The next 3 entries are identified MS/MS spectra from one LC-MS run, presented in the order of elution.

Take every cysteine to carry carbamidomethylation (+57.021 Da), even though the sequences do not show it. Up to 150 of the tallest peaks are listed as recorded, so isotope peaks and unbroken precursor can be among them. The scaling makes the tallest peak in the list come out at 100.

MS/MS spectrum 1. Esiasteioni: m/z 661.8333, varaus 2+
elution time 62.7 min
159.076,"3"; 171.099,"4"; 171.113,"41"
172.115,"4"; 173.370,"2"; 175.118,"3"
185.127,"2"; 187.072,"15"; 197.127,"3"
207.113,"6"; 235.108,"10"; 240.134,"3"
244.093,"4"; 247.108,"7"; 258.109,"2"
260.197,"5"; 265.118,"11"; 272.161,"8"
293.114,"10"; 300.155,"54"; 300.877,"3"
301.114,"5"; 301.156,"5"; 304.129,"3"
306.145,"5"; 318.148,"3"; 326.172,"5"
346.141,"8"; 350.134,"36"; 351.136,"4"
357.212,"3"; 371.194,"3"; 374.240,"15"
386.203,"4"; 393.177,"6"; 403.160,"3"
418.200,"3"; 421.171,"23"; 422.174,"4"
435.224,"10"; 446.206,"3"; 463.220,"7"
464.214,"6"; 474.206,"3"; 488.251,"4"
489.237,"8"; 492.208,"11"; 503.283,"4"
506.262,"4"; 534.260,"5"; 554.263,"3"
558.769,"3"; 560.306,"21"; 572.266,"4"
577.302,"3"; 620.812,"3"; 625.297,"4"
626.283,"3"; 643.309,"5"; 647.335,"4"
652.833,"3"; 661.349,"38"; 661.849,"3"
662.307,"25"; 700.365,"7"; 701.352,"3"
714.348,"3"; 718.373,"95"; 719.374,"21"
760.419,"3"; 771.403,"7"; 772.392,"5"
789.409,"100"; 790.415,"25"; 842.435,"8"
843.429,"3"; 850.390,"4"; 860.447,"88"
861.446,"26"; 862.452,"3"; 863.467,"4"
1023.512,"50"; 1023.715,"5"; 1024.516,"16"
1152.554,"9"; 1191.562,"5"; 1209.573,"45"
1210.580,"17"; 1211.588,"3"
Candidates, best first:
  IGEYAAGTGENLK (99%)
Elemental formula: C57H91N15O21
Monoisotopic mass: 1321.6514 Da
Error: +0.5 ppm
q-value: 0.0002
Annotated peaks: 159.076 [int GT], 171.113 [b2], 172.115 [b2 13C], 187.072 [int GE], 207.113 [int YA-CO], 235.108 [int YA], 244.093 [int EN], 260.197 [y2], 265.118 [int EY-CO], 272.161 [a3], 293.114 [int EY], 300.155 [b3], 301.114 [int GEN], 301.156 [b3 13C], 306.145 [int YAA], 350.134 [int GEY], 351.136 [int GEY 13C], 357.212 [y3-NH3], 374.240 [y3], 386.203 [y8-H2O++], 421.171 [int GEYA], 422.174 [int GEYA 13C], 435.224 [a4], 463.220 [b4], 503.283 [y4], 506.262 [a5], 534.260 [b5], 560.306 [y5], 652.833 [p-H2O++], 700.365 [y7-H2O], 701.352 [y7-NH3], 718.373 [y7], 719.374 [y7 13C], 771.403 [y8-H2O], 789.409 [y8], 790.415 [y8 13C], 842.435 [y9-H2O], 860.447 [y9], 861.446 [y9 13C], 862.452 [y9 13C2], 1023.512 [y10], 1024.516 [y10 13C], 1152.554 [y11], 1191.562 [y12-H2O], 1209.573 [y12], 1210.580 [y12 13C], 1211.588 [y12 13C2]

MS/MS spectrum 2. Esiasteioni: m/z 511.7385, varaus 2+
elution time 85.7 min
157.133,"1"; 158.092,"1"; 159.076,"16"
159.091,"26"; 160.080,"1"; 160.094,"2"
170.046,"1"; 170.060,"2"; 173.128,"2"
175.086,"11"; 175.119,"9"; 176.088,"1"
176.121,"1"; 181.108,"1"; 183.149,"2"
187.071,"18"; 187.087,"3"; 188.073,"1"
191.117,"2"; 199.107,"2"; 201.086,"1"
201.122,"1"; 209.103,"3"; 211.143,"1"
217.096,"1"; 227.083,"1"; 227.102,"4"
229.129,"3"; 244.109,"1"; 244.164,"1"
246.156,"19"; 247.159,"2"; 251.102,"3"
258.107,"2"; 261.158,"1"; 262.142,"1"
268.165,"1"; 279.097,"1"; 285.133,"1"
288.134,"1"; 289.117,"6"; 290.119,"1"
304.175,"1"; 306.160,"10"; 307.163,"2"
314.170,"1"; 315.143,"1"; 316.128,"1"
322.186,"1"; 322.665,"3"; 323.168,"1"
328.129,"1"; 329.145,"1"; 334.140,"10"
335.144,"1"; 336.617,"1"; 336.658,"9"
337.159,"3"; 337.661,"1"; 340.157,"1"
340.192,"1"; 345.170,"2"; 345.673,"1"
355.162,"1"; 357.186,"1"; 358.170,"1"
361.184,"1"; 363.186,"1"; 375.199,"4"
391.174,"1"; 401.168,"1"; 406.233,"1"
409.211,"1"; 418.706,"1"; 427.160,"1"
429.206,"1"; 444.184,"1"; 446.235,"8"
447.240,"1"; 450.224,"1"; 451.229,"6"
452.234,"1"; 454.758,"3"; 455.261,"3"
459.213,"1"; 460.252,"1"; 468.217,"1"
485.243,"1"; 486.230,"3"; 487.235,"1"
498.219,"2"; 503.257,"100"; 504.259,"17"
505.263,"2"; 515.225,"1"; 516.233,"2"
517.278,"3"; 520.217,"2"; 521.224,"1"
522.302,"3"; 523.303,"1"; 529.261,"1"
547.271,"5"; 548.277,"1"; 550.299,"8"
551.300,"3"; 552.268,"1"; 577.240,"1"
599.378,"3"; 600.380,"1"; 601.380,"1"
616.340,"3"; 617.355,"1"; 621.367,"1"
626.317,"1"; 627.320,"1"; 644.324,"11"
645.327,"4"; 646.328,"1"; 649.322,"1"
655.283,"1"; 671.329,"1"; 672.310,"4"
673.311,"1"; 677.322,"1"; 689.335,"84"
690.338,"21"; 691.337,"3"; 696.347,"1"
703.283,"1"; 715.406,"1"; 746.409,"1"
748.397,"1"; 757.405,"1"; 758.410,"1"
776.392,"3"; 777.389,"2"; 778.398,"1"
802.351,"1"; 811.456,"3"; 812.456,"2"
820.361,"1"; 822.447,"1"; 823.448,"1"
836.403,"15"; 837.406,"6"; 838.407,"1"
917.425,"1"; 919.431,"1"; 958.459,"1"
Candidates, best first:
  DAFWGAEAR (99%)
Elemental formula: C46H63N13O14
Monoisotopic mass: 1021.4617 Da
Error: +0.7 ppm
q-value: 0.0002
Annotated peaks: 158.092 [y1-NH3], 159.076 [a2], 159.091 [W immonium], 160.080 [a2 13C], 160.094 [W immonium 13C], 175.119 [y1], 176.121 [y1 13C], 187.071 [b2], 188.073 [b2 13C], 201.086 [int AE], 229.129 [y2-NH3], 244.109 [int WG], 246.156 [y2], 247.159 [y2 13C], 258.107 [int GAE], 315.143 [int WGA], 316.128 [b3-H2O], 329.145 [int GAEA], 334.140 [b3], 335.144 [b3 13C], 336.658 [y6-NH3++], 337.159 [y6-NH3++ 13C], 337.661 [y6-NH3++ 13C2], 345.170 [y6++], 345.673 [y6++ 13C], 357.186 [y3-H2O], 358.170 [y3-NH3], 375.199 [y3], 391.174 [int FWG], 418.706 [y7++], 429.206 [y4-NH3], 444.184 [int WGAE], 446.235 [y4], 447.240 [y4 13C], 485.243 [y5-H2O], 486.230 [y5-NH3], 487.235 [y5-NH3 13C], 503.257 [y5], 504.259 [y5 13C], 505.263 [y5 13C2], 520.217 [b4], 521.224 [b4 13C], 577.240 [b5], 671.329 [y6-H2O], 672.310 [y6-NH3], 673.311 [y6-NH3 13C], 689.335 [y6], 690.338 [y6 13C], 691.337 [y6 13C2], 836.403 [y7], 837.406 [y7 13C], 838.407 [y7 13C2]

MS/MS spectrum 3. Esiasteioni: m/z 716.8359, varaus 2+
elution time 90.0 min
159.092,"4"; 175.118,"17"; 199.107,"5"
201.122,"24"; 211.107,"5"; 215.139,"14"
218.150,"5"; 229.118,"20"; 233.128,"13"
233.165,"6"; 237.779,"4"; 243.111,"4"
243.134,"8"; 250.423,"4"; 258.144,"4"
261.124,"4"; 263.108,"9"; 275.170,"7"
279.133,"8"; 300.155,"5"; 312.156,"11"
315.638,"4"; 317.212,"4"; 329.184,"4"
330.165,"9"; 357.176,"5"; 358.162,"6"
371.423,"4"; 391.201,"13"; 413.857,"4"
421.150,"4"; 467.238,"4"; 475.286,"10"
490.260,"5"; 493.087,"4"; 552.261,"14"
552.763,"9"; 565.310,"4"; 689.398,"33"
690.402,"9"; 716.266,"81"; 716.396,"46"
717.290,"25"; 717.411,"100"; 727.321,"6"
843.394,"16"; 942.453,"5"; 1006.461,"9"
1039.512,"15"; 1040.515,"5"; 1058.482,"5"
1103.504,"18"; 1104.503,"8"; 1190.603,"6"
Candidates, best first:
  EVTPYYDSM(+15.99)IAK (99%)
Elemental formula: C64H97N13O22S
Monoisotopic mass: 1431.6592 Da
Error: -1.4 ppm
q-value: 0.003
Annotated peaks: 201.122 [a2], 211.107 [b2-H2O], 218.150 [y2], 229.118 [b2], 312.156 [b3-H2O], 330.165 [b3], 552.261 [y9++], 552.763 [y9++ 13C], 565.310 [y5], 843.394 [y7], 942.453 [y8-CH4SO], 1006.461 [y8], 1039.512 [y9-CH4SO], 1040.515 [y9-CH4SO 13C], 1103.504 [y9], 1104.503 [y9 13C]

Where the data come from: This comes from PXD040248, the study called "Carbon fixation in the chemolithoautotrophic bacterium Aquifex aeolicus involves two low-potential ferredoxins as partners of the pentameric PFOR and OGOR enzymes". The sample was obtained from Aquifex aeolicus. Sample conditions: strain: VF5; material: cells; medium: SME mineral medium with thiosulfate under H2/CO2; time: late exponential phase; extract: total protein extract (5% SDS), S-Trap digestion. Digestion of the proteins employed trypsin. MS2 spectra: HCD, acquired on Q Exactive.